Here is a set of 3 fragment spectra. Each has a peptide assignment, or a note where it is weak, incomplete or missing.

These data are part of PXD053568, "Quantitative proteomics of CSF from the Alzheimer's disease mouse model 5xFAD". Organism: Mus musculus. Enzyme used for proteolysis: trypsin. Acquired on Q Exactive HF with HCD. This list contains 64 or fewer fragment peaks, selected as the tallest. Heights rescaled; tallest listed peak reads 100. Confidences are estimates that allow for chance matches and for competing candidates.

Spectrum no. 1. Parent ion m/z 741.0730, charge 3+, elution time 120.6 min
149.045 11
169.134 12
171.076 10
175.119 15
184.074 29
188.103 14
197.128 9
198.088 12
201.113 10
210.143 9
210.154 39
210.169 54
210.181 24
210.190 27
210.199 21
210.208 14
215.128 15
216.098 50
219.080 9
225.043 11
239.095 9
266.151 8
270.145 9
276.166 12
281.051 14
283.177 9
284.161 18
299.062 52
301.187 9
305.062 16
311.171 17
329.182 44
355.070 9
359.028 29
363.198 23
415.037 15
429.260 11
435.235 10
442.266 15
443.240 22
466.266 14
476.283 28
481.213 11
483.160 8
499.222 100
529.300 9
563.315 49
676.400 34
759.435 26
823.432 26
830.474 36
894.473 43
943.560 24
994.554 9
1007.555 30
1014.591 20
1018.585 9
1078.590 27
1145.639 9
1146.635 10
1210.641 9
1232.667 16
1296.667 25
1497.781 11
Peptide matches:
- NTLISPVSISMALAM(+15.99)LSLSTR (99%)
Molecular formula: C95H169N25O31S2
Precursor mass error: +5.1 ppm
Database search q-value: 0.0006
Fragment ions: y1 (175.119), a2 (188.103), b2-18 (198.088), b2 (216.098), SPV-18 internal (266.151), y2 (276.166), SPV internal (284.161), a3 (301.187), b3-18 (311.171), b3 (329.182), y3 (363.198), b4 (442.266), y4 (476.283), b5 (529.300), y5 (563.315), y6 (676.400), y7-64 (759.435), y7 (823.432), y8-64 (830.474), y8 (894.473), y9-64 (943.560), b10-18 (994.554), y9 (1007.555), y10-64 (1014.591), y10 (1078.590), y11-64 (1145.639), y11-64 isotope (1146.635), y12-64 (1232.667), y12 (1296.667)

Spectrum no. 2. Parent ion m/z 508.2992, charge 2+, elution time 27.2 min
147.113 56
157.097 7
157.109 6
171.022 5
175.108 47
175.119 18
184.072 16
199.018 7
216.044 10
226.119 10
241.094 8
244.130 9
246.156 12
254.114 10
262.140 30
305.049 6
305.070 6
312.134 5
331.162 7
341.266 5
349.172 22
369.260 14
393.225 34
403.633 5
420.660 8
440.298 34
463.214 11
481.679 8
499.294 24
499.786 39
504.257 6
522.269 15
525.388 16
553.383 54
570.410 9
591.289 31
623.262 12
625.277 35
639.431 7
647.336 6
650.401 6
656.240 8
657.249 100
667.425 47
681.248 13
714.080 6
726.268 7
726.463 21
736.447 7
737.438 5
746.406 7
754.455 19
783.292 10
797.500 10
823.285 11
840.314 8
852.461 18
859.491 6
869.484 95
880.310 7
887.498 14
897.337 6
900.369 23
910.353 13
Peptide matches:
- RLVALNSDK (99%)
Molecular formula: C43H78N14O14
Precursor mass error: +1.6 ppm
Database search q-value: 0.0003
Fragment ions: y1 (147.113), y2-18 (244.130), y2 (262.140), y3-18 (331.162), a3 (341.266), y3 (349.172), b3 (369.260), b4 (440.298), y4 (463.214), precursor-18^2 (499.294), precursor-17^2 (499.786), a5 (525.388), b5 (553.383), a6 (639.431), y6 (647.336), b6-17 (650.401), b6 (667.425), a7 (726.463), b7-18 (736.447), b7-17 (737.438), y7 (746.406), b7 (754.455), b8-17 (852.461), y8 (859.491), b8 (869.484)

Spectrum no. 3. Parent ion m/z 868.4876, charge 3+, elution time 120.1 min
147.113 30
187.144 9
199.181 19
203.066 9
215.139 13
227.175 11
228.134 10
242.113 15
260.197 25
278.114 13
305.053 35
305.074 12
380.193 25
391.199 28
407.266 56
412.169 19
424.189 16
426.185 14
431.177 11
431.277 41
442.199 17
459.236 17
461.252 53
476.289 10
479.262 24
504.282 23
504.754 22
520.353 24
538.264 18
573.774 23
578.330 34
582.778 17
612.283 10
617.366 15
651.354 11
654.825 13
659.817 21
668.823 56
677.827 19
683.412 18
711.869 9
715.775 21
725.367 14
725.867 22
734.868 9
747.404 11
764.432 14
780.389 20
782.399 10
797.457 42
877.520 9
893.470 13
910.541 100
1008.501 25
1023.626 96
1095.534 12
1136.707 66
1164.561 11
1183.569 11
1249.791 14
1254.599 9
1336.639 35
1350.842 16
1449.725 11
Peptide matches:
- IEHVVSDLDSSATLILINYIFLK (50%)
- LEHVVSDLDSSATLILINYIFLK (50%)
These differ only by I and L, which have the same mass.
Fragment ions, taking the likeliest candidate: y1 (147.113), LI-28 internal (199.181), SD internal (203.066), a2 (215.139), LI internal (227.175), IN internal (228.134), y2 (260.197), NY internal (278.114), b3 (380.193), INY internal (391.199), y3 (407.266), SDLD internal (431.177), b4-18 (461.252), b4 (479.262), LINY internal (504.282), b9^2 (504.754), y4 (520.353), NYIF internal (538.264), b5 (578.330), b11-18^2 (582.778), b13-18^2 (668.823), b13^2 (677.827), y5 (683.412), b14-18^2 (725.367), b14-18^2 isotope (725.867), b7 (780.389), y6 (797.457), b8 (893.470), y7 (910.541), b9 (1008.501), y8 (1023.626), b10 (1095.534), y9 (1136.707), b11-18 (1164.561), y10 (1249.791), b13-18 (1336.639), y11 (1350.842), b14-18 (1449.725)